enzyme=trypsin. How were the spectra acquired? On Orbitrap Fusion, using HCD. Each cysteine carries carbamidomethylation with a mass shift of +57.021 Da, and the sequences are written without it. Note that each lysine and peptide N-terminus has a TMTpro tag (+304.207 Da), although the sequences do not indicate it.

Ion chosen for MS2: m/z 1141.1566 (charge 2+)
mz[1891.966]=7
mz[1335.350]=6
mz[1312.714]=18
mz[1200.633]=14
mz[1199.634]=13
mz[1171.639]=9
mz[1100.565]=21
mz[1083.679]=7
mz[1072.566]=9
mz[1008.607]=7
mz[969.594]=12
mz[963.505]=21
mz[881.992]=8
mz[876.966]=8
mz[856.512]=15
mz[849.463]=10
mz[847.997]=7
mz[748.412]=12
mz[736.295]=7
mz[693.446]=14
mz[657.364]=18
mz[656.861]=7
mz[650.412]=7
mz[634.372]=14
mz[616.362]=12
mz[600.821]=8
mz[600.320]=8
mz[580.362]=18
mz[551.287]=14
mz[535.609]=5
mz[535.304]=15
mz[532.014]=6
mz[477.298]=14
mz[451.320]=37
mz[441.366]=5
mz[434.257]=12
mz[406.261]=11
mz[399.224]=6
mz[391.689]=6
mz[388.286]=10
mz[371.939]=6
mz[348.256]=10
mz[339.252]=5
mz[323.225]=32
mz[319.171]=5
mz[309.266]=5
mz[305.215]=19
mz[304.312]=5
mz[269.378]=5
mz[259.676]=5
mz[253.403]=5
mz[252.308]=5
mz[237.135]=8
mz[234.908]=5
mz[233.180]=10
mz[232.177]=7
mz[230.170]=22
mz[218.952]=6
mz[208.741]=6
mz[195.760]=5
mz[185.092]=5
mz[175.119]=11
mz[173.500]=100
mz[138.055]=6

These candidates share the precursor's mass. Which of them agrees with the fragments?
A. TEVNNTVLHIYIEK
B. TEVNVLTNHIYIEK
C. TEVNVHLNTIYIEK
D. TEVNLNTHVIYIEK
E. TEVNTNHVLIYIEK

The answer is E. How many b and y ions does each candidate match? 12 for A, 11 for B, 11 for C, 11 for D and 16 for E.

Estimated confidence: 0.99
Interpreted peaks: y1 = 451.320 | b7 = 1100.565 | b6 = 963.505 | tag ion = 305.215 | b9 = 1312.714 | y2 = 580.362 | b2 = 535.304 | y4 = 856.512 | y3 = 693.446 | b8 M+1 = 1200.633 | b3 = 634.372 | b8 = 1199.634 | b4 = 748.412 | b3-H2O = 616.362 | y5 = 969.594 | b1 = 406.261 | b5 = 849.463 | a7 = 1072.566 | a8 = 1171.639 | b8²⁺ M+1 = 600.821 | b8²⁺ = 600.320 | b9²⁺ = 656.861